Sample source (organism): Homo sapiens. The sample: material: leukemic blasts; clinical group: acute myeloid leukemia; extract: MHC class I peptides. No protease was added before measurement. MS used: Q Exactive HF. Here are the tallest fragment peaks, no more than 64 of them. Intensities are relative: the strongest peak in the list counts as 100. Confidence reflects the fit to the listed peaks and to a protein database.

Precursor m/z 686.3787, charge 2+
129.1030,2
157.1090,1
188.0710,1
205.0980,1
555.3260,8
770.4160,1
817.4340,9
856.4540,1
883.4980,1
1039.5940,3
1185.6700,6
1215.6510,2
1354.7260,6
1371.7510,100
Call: RGIIDSQIRQW - 99%
Molecular formula: C60H98N20O17
Theoretical neutral mass: 1370.7419 Da
Share of listed intensity explained: 88%
Bond coverage: 6 of 10
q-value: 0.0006
Protein match: Nesprin-1 (SYNE1, Q8NF91)
Location: 7555-7565
Taxon: Homo sapiens
Matched peaks: 205.0980 -> y(1); 555.3260 -> b(5); 770.4160 -> b(7); 817.4340 -> y(6); 883.4980 -> b(8); 1039.5940 -> b(9); 1215.6510 -> y(10); 1371.7510 -> prec